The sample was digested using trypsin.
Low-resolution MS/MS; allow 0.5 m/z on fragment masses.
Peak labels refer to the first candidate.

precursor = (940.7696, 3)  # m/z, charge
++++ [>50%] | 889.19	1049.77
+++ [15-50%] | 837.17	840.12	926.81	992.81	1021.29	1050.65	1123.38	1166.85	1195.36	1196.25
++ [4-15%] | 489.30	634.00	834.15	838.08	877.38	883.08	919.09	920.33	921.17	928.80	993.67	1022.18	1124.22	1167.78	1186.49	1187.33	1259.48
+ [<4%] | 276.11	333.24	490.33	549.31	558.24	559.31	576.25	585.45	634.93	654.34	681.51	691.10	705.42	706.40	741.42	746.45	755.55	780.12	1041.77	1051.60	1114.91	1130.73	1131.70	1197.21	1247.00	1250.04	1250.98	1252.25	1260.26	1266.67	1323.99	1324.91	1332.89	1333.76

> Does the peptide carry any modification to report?
Yes, report carbamylation on the N-terminus.

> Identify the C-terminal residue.
Residue: arginine (R).

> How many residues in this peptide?
It has 24 residues.

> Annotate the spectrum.
634.00: y10++; 691.10: y11++ +N; 755.55: y12++ +E; 837.17: y13++ +Y; 992.81: y16++ +PTL; 1021.29: y17++ +G; 1049.77: y18++ +G; 1166.85: y20++ +SF; 1195.36: y21++ +G; 840.12: y22+++ +Q; 1332.89: y23++ +F; 889.19: y23+++; 489.30: b4; 705.42: b6-H2O; 834.15: y22-H2O+++ or y22-NH3+++; 883.08: b23+++ or y23-H2O+++; 1123.38: y19++ or b20-H2O++; 490.33: b4 13C; 706.40: b6-H2O 13C

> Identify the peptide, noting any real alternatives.
[+43.0058]-IFQGSFGGPTLYENPHYQSPNMHR
Match probability: 0.85
Not ruled out: something unlisted 0.15